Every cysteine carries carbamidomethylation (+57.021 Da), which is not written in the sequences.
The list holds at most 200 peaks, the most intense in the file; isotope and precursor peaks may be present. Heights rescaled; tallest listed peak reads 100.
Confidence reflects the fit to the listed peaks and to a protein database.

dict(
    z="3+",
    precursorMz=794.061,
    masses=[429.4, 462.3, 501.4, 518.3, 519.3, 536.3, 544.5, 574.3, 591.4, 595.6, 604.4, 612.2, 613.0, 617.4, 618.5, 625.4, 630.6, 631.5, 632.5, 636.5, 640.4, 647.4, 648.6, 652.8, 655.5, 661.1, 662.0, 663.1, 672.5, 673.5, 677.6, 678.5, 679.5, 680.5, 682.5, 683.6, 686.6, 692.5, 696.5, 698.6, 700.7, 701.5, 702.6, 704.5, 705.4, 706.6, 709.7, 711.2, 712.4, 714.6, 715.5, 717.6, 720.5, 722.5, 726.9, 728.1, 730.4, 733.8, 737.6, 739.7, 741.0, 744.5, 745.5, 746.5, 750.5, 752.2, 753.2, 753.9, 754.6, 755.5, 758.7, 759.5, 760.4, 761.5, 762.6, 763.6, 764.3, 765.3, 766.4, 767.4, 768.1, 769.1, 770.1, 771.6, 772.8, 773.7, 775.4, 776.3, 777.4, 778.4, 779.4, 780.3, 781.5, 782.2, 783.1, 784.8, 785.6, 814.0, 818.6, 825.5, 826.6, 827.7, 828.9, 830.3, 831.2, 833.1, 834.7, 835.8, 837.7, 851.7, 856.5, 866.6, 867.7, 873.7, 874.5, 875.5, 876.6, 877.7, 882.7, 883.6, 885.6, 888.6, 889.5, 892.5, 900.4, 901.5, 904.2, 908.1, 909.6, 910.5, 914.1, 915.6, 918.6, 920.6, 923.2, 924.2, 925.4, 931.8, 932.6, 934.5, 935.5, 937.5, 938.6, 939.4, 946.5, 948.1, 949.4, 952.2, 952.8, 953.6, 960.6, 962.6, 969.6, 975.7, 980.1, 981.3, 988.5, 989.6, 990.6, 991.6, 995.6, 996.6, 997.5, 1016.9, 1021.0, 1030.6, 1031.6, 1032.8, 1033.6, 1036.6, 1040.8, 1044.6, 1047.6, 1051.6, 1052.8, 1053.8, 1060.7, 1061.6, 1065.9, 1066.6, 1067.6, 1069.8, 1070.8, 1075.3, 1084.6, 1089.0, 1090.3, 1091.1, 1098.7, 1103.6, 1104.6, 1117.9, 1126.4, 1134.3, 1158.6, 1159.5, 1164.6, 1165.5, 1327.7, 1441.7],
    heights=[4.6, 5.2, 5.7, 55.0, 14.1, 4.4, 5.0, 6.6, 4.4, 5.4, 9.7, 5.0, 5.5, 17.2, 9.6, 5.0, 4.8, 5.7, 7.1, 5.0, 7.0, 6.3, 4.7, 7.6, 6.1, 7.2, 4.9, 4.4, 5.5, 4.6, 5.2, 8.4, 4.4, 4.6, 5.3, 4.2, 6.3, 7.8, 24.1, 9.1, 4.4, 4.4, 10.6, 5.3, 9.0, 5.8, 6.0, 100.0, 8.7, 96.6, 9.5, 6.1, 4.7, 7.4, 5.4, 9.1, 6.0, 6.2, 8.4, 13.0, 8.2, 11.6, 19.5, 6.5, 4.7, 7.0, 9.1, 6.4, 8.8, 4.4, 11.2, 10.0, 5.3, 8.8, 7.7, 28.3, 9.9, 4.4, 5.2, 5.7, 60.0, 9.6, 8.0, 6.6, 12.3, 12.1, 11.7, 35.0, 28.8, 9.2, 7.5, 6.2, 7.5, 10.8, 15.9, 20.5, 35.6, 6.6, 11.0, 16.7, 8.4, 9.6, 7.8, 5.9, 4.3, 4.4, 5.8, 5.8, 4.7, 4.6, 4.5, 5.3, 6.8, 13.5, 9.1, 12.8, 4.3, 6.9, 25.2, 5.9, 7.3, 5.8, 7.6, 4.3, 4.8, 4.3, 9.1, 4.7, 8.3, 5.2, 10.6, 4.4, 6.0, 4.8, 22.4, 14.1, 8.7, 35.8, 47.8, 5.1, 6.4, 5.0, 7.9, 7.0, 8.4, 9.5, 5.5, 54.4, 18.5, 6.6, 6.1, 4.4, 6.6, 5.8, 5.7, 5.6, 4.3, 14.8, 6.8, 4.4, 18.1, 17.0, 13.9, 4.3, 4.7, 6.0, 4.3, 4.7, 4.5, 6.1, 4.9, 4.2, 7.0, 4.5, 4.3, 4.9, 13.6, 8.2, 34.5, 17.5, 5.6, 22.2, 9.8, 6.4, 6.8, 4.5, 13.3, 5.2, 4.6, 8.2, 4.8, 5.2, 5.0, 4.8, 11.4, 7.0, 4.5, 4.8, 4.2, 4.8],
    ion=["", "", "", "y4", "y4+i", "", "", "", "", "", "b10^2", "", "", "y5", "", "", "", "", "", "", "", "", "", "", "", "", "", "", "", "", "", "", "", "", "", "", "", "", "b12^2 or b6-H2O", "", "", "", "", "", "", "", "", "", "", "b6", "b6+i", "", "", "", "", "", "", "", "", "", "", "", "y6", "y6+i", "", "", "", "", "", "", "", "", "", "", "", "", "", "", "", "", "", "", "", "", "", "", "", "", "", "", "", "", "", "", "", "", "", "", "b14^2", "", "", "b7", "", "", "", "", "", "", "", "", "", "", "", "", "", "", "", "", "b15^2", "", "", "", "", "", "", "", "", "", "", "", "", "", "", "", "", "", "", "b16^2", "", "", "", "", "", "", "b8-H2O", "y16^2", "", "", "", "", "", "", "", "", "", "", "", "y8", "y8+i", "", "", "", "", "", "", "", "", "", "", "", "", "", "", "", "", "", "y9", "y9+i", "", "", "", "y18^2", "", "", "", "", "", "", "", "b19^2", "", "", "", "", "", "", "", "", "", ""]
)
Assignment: IENEEVIHENLADEQVPVFR
Confidence in the match: confident, 99%
Modified residues: none
Formula: C104H162N28O36
Calculated monoisotopic mass: 2379.1707 Da
Share of listed intensity explained: 21%
Backbone bonds with an ion: 11 of 19
Neutral mass: 2379.161 Da

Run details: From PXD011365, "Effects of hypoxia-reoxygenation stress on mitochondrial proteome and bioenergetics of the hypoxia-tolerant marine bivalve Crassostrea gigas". Biological source: Magallana gigas. Protein digestion was performed with trypsin. Fragment m/z values are accurate only to about 0.5.